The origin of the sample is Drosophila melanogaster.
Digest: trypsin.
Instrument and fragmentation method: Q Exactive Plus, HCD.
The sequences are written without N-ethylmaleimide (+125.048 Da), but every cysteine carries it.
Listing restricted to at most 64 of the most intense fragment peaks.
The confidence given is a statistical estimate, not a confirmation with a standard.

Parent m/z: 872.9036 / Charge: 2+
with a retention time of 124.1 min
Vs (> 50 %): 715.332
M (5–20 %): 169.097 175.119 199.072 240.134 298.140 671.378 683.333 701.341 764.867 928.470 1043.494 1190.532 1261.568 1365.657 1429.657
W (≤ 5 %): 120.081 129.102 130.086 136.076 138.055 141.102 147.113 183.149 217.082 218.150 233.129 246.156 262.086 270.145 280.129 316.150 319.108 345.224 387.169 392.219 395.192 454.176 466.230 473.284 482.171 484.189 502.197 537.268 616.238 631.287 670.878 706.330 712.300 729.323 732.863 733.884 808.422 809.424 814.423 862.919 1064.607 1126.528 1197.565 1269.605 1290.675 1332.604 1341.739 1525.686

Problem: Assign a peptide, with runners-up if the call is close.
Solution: {"ESVPAAM[+15.9949]DNICGAVAR": "very strong, 99%"}

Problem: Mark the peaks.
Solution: {"141.102": "PA-CO internal", "169.097": "PA internal", "175.119": "y1", "199.072": "b2-H2O", "217.082": "b2", "240.134": "PAA internal", "246.156": "y2", "298.140": "b3-H2O", "316.150": "b3", "345.224": "y3", "387.169": "PAAM[+15.9949] internal", "395.192": "b4-H2O", "466.230": "b5-H2O", "473.284": "y5", "502.197": "PAAM[+15.9949]D internal", "537.268": "b6-H2O", "616.238": "PAAM[+15.9949]DN internal", "631.287": "y11++", "683.333": "y13-CH4SO++", "701.341": "y6", "706.330": "y13-H2O++", "715.332": "y13++", "732.863": "y14-CH4SO++", "764.867": "y14++", "814.423": "y7", "928.470": "y8", "1043.494": "y9", "1126.528": "y10-CH4SO", "1190.532": "y10", "1197.565": "y11-CH4SO", "1261.568": "y11", "1332.604": "y12", "1365.657": "y13-CH4SO", "1429.657": "y13"}

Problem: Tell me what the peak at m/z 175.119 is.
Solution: m/z 175.119 is identified as y1, representing the last residue (R), charge 1+.

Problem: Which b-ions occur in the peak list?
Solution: b2 and b3.

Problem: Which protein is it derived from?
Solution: FI03275p (CG32164-RA, B5RIL6), residues 995 to 1010; it is shared, with other genes numbering 2.

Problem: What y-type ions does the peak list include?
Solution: y1, y2, y3, y5, y6, y7, y8, y9, y10, y11, y12, y13 and y14.